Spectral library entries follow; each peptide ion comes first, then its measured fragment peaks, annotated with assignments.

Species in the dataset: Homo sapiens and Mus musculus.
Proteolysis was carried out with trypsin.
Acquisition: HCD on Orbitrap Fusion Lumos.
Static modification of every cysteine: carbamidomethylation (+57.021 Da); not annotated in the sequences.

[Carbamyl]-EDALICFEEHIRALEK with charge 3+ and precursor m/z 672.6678
145.061 : 9 = a1
173.056 : 24 = b1
178.281 : 5
199.181 : 3
245.077 : 5
274.122 : 3 = int IC
276.156 : 3 = y2
288.083 : 42 = b2
300.156 : 5 = int DAL
316.114 : 3
331.125 : 7 = a3
359.120 : 47 = b3
383.193 : 3
411.188 : 3
472.204 : 13 = b4
562.807 : 4 = y9^2
616.378 : 8 = y5
635.324 : 3
636.341 : 13 = y10^2
643.303 : 4
652.318 : 4
699.845 : 5
707.351 : 5 = y11-H2O^2
707.847 : 7 = y11-NH3^2
716.357 : 86 = y11^2
729.463 : 4 = y6
756.388 : 3
763.893 : 4 = y12-H2O^2
772.898 : 100 = y12^2
829.440 : 44 = y13^2
849.422 : 3
864.958 : 25 = y14^2
866.520 : 8 = y7
913.468 : 3 = y15-H2O^2
922.471 : 51 = y15^2
995.563 : 6 = y8
1124.604 : 6 = y9
1271.672 : 9 = y10
1285.597 : 3
1431.704 : 7 = y11
Estimated probability: 90%

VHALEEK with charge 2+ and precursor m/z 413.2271
147.113 : 17 = y1
157.134 : 5 = int AL-CO
164.118 : 5
166.061 : 27
178.280 : 8
183.113 : 4
185.129 : 7 = int AL
209.104 : 11 = int HA
209.140 : 17 = a2
220.108 : 23
237.135 : 52 = b2
240.135 : 8
258.145 : 21 = y2-H2O
259.093 : 4 = int EE
276.156 : 26 = y2
304.177 : 3
308.172 : 17 = b3
314.171 : 5 = int ALE
322.187 : 4 = int HAL
362.530 : 19
362.864 : 10
363.198 : 4
363.693 : 100 = y6^2
387.188 : 12 = y3-H2O
395.709 : 4
405.198 : 8 = y3
415.898 : 5
416.232 : 4
420.239 : 28
420.573 : 18
420.907 : 10
421.254 : 5 = b4
443.213 : 4 = int ALEE
451.230 : 14 = int HALE
518.282 : 15 = y4
550.298 : 9 = b5
580.273 : 10
589.319 : 68 = y5
597.287 : 4
726.377 : 14 = y6
Estimated probability: 99%